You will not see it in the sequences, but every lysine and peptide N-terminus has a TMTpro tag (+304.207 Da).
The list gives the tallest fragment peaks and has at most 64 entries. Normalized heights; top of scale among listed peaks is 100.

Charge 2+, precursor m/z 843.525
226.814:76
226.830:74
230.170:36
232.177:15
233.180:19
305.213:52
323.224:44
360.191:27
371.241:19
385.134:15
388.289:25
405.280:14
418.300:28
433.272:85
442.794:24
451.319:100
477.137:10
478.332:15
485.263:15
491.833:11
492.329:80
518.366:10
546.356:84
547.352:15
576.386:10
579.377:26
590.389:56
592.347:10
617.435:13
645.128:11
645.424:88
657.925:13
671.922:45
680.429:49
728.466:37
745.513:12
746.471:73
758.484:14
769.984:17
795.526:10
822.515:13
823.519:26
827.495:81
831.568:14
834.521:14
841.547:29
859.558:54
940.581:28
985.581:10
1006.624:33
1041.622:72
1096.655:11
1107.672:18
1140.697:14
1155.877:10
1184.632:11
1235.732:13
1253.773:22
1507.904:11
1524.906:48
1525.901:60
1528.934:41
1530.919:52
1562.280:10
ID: QLVTIFTQK (high, 99%)
Mods: only the fixed ones
Formula: C66[13C]14H134N14[15N]4O20
Theoretical neutral mass: 1685.0373 Da
Bond coverage: 8 of 8
Source protein: General secretory pathway protein K (Bd1587, Q6MMN9)
Measured neutral mass: 1685.035 Da
Residues the ladder does not order: none
Annotation:
451.319,y1
645.424,b3
433.272,b1
546.356,b2
827.495,y4
746.471,b4
1041.622,y6
859.558,b5
305.213,whole tag
680.429,y3
728.466,b4-18
1006.624,b6
841.547,b5-18
940.581,y5
579.377,y2
1253.773,y8
1107.672,b7
834.521,precursor-18^2
1140.697,y7
405.280,a1
1235.732,b8
617.435,a3
518.366,a2

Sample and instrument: The sample is from Bdellovibrio bacteriovorus HD100. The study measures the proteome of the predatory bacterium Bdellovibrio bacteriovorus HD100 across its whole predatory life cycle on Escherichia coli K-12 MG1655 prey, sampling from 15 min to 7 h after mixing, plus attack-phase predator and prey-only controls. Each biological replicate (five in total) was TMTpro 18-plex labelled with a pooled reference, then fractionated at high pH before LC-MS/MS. Conditions of this sample: strain: HD100 and K-12 MG1655; material: cell pellet; genotype: wild type; medium: Ca/HEPES buffer. Protein cleavage by trypsin. Instrument = Orbitrap Fusion Lumos.